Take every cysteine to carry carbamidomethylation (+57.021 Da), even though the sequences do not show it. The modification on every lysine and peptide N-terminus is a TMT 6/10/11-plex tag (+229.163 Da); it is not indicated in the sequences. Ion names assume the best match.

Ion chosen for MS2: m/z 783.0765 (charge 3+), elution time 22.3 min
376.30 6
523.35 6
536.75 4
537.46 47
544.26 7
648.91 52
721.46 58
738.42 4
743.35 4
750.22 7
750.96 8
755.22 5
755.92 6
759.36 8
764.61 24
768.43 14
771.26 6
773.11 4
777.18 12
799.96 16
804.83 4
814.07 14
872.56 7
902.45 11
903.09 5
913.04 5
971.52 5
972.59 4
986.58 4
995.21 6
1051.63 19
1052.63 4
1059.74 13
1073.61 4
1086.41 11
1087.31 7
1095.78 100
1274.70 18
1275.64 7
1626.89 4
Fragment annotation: nothing assigned
Proposed peptide: unknown
Measured neutral mass: 2346.208 Da

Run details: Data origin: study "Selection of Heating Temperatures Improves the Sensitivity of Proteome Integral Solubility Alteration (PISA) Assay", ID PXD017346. The sample is from Homo sapiens. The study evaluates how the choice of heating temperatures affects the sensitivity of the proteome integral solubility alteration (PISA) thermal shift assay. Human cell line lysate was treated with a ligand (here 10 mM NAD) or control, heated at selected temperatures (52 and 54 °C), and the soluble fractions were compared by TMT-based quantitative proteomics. Conditions of this sample: material: cell line lysate. Digestion enzyme: trypsin. Which instrument and fragmentation? Orbitrap Fusion and CID. MS2 resolution: low (0.5 m/z tolerance).